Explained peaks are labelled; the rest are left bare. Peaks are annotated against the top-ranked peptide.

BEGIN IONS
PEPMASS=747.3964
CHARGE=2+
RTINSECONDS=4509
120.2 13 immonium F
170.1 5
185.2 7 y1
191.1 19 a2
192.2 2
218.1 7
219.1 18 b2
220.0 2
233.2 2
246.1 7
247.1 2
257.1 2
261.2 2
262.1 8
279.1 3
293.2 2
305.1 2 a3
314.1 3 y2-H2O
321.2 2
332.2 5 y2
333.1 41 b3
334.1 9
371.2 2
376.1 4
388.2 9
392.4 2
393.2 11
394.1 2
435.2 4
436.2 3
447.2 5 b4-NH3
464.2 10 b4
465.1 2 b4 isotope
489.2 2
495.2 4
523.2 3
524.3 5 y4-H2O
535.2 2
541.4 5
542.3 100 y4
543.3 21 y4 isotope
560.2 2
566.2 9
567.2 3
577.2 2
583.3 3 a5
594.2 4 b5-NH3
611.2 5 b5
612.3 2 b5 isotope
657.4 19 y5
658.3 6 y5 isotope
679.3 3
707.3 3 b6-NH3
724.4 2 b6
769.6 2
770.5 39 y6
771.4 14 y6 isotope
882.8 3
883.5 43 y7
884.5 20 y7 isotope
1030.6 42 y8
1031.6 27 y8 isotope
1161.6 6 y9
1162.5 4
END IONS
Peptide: AFNMFILDPIFR(+10.01) - very strong, 99%
Modifications: a heavy SILAC label on R12
Precursor mass error: +0.4 ppm
Matched intensity: 78%
Cleavages seen: 9 of 11
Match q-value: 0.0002
Source protein: Elongation factor 2 (EFT1, P32324)
Position in protein: 272-283
Protein's organism: Saccharomyces cerevisiae
Neutral mass: 1492.778 Da
Residues whose order the peaks leave open: A1-F2, P9-I10

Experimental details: The sample material stems from Saccharomyces cerevisiae. Conditions of this sample: material: chromatin fraction. The protease used was trypsin. Setup: Orbitrap Fusion, HCD. MS2 resolution: low (0.5 m/z tolerance).